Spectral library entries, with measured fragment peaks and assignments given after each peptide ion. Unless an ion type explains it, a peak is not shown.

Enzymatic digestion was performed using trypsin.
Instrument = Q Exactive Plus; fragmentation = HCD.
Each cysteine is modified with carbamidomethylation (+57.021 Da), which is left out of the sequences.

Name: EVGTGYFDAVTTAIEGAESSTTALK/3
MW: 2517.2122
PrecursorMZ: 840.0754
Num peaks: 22
173.092 15 internal TA
201.123 31 a2
215.138 11 internal IE-CO
229.117 16 b2
243.132 13 internal IE
260.197 12 y2
369.177 14 b4-H2O
432.282 12 y4
589.264 13 b6-H2O
620.364 19 y6
707.394 37 y7
836.437 33 y8
907.471 24 y9
922.382 16 b9-H2O
940.396 18 b9
946.476 12 y10-H2O
964.491 100 y10
1039.466 15 b10
1075.517 19 y11-H2O
1093.534 60 y11
1206.617 27 y12
1277.641 11 y13
Certainty: 99%

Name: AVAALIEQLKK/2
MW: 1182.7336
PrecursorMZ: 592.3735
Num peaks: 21
84.045 7 imm(E-H2O)
84.081 21 imm(K-NH3)
86.097 100 imm(L/I)
101.071 6 imm(Q)
102.055 9 imm(E)
129.102 32 y1-H2O
130.086 11 y1-NH3
143.118 37 a2
147.113 19 y1
157.133 8 internal AL-CO
171.113 27 b2
185.129 5 internal AL
199.180 16 internal LI-CO
227.175 9 internal LI
242.149 15 b3
313.188 8 b4
645.395 7 y5
758.477 12 y6
871.563 7 y7
942.601 6 y8
1013.645 11 y9
Certainty: 99%

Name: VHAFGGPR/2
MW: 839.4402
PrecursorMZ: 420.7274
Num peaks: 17
70.066 15 imm(P)
72.081 29 imm(V)
110.071 37 imm(H)
112.087 5 imm(R-NH3)
120.081 10 imm(F)
158.092 5 y1-NH3
175.118 22 y1
181.108 5 internal HA-CO
209.103 19 internal HA
209.139 21 a2
237.134 65 b2
255.145 9 y2-NH3
308.171 15 b3
371.192 58 y7++
386.214 13 y4
533.282 40 y5
604.319 100 y6
Certainty: 99%

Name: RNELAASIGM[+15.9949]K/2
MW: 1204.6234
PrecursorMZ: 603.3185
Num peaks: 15
84.081 14 imm(K-NH3)
86.097 53 imm(L/I)
129.102 32 y1-H2O
130.086 8 y1-NH3
147.112 20 y1
230.149 7 y2-CH4SO
287.170 10 y3-CH4SO
351.168 6 y3
571.317 100 prec-CH4SO++
655.350 5 b6
742.378 11 b7
827.470 10 a8
855.468 10 b8
912.484 13 b9
995.521 5 b10-CH4SO
Certainty: 99%

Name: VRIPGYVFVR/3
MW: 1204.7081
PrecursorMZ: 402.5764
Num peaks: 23
86.096 58 imm(L/I)
120.080 35 b2-NH3++
136.075 69 imm(Y)
158.092 5 y1-NH3
175.118 39 y1
211.128 4 y3++
219.148 17 internal VF-CO
239.149 9 b2-NH3
247.143 9 internal VF
256.175 8 b2
257.158 7 y2-NH3
274.186 24 y2
369.258 13 b3
421.253 100 y3
495.338 9 a5
520.321 40 y4
523.332 57 b5
658.400 42 a6
683.385 5 y5
686.394 62 b6
740.405 4 y6
757.465 6 a7
785.464 4 b7
Certainty: 99%